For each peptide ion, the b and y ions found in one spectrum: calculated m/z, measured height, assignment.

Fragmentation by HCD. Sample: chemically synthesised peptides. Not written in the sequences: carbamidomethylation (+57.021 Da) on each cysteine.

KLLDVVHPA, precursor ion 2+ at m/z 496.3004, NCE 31
187.108 100 y2
242.186 7 b2
324.167 22 y3
355.270 4 b3
403.250 6 b7++
423.235 6 y4
470.297 5 b4
522.303 6 y5
569.366 5 b5
637.330 11 y6
668.434 10 b6
750.414 25 y7
805.493 23 b7
863.499 13 y8

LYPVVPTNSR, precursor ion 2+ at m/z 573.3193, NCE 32
175.119 2 y1
277.155 7 b2
287.651 4 y5++
337.185 6 y6++
374.207 1 b3
435.246 28 y8++
477.242 2 y4
516.777 2 y9++
574.294 100 y5
673.363 45 y6
772.431 12 y7
869.484 44 y8

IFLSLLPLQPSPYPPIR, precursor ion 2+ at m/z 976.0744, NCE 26
261.160 11 b2
374.244 7 b3
461.276 13 b4
482.309 9 y4
574.360 24 b5
632.856 6 y11++
687.444 8 b6
689.398 5 y12++
742.425 3 y6
926.509 31 y8
1025.639 2 b9
1054.568 5 y9
1167.652 2 y10
1264.705 100 y11
1377.789 14 y12
1490.873 3 y13
1577.905 3 y14